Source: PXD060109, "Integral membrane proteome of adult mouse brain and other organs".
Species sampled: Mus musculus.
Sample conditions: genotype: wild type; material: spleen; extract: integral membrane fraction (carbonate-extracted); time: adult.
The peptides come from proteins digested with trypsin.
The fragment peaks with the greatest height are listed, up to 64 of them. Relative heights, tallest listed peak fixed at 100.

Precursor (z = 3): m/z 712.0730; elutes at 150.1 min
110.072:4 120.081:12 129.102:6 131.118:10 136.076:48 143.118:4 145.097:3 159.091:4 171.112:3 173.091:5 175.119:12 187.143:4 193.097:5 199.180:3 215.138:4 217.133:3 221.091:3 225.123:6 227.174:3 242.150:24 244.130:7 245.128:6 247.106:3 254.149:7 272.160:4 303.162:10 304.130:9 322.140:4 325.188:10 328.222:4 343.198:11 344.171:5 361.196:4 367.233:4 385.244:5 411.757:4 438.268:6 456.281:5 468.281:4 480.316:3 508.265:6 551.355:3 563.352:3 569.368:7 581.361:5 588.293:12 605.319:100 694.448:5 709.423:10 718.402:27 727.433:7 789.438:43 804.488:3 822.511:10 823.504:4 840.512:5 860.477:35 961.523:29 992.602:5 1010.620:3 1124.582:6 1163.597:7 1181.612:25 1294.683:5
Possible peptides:
  LQTLLGTLLGYTAAIPFWR: 99%
Mass error: -0.7 ppm
Backbone bonds with an ion: 16 of 18
Protein: Protein tweety homolog 3 (Ttyh3, Q6P5F7)
Residues: 171-189
Species: Mus musculus
Fragment assignments:
imm(F) 120.081
imm(Y) 136.076
LG-CO internal 143.118
TA-CO internal 145.097
imm(W) 159.091
LG internal 171.112
TA internal 173.091
y1 175.119
TL-CO internal 187.143
GY-CO internal 193.097
LL-CO internal 199.180
TL internal 215.138
PF-CO internal 217.133
GY internal 221.091
b2-NH3 225.123
LL internal 227.174
b2 242.150
TAA internal 244.130
PF internal 245.128
LGT-H2O internal 254.149
LGT internal 272.160
y4++ 303.162
GYT-H2O internal 304.130
GYT internal 322.140
b3-H2O 325.188
TLL internal 328.222
b3 343.198
y2-NH3 344.171
y2 361.196
TLLG internal 385.244
b4-H2O 438.268
b4 456.281
y3 508.265
b5-H2O 551.355
b5 569.368
y4-NH3 588.293
y4 605.319
b7-H2O 709.423
y5 718.402
b7 727.433
y6 789.438
b8-H2O 822.511
b8 840.512
y7 860.477
y8 961.523
b10-H2O 992.602
b10 1010.620
y9 1124.582
y10-H2O 1163.597
y10 1181.612
y11 1294.683